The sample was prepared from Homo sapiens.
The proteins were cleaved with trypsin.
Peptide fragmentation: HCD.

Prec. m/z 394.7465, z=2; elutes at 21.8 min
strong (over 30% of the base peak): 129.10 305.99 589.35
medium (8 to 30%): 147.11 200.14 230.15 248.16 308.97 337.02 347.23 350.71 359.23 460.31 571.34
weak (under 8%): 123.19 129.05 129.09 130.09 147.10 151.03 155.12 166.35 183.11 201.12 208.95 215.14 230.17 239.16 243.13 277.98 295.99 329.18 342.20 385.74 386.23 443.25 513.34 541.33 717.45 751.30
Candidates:
- AKELVTK, 0.99
Modifications: none; Mass error: -2.4 ppm; Explained intensity: 67%; Bond coverage: 6 of 6; Neutral mass: 787.478 Da; Order not fixed by the main ion series: none
Fragment annotation: 147.11 y1+ | 248.16 y2+ | 347.23 y3+ | 460.31 y4+ | 589.35 y5+ | 717.45 y6+ | 359.23 y6++ | 200.14 b2+ | 329.18 b3+ | 541.33 b5+ | 129.10 y1-H2O+ | 130.09 y1-NH3+ | 230.15 y2-H2O+ | 571.34 y5-H2O+ | 350.71 y6-NH3++ | 183.11 b2-NH3+ | 513.34 a5+ | 385.74 parent-H2O++ | 386.23 parent-NH3++ | 201.12 int(VT) | 215.14 int(EL-CO) | 243.13 int(EL) | 342.20 int(ELV) | 443.25 int(ELVT)